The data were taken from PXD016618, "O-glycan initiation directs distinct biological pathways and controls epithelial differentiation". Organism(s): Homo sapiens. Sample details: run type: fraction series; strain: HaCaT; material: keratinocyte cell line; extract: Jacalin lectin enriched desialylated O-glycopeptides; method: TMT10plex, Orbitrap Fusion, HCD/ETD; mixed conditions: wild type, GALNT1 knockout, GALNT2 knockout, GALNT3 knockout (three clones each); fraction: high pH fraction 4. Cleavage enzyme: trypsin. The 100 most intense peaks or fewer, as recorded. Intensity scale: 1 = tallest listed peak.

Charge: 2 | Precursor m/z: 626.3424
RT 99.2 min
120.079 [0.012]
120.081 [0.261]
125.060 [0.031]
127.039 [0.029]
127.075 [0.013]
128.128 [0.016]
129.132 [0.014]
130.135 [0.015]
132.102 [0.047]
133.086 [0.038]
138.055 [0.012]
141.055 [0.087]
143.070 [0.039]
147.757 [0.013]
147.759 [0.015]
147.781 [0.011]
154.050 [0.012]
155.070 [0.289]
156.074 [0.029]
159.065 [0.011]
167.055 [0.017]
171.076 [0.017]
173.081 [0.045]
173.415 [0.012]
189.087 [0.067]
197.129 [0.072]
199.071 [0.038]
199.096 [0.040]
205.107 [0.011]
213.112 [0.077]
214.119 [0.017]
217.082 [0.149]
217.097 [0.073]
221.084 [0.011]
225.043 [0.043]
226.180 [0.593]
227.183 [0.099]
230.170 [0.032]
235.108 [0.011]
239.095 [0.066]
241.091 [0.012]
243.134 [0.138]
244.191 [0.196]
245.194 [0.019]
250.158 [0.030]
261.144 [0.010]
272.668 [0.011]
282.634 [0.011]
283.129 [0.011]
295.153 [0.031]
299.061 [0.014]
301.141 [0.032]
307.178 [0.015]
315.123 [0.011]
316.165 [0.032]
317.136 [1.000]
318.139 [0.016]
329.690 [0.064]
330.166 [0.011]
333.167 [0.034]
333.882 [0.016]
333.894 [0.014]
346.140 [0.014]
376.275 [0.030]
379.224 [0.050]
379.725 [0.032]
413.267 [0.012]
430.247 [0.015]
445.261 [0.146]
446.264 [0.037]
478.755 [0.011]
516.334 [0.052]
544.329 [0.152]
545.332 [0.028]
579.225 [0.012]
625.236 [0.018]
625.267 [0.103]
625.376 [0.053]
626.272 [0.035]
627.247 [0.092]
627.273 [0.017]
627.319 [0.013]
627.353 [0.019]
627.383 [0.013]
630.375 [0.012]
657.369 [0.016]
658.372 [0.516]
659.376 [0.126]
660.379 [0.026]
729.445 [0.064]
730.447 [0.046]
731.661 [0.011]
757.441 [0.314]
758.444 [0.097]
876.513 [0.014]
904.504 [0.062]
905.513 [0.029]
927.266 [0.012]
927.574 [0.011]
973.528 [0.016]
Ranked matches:
- [TMT6plex]-TNVNVFSEL (prob. 99%)
Mass error: -0.6 ppm | Bond coverage: 7 of 8 | Protein: Retinoic acid-induced protein 3 (GPRC5A, Q8NFJ5) | Protein positions: 160-168 | Neutral mass: 1250.670 Da | Peptide ends: one end was not made by the enzyme | Order not fixed by the main ion series: T1-N2
Fragment assignments:
658.372  b4
757.441  b5
120.081  immonium F
544.329  b3
445.261  b2
243.134  y2-H2O
659.376  b4 M+1
758.444  b5 M+1
729.445  a5
904.504  b6
516.334  a3
132.102  y1
730.447  a5 M+1
446.264  b2 M+1
230.170  whole tag
905.513  b6 M+1
545.332  b3 M+1
660.379  b4 M+2
973.528  b7-H2O
128.128  reporter ion
130.135  reporter ion
876.513  a6
129.132  reporter ion
630.375  a4
330.166  y3-H2O
261.144  y2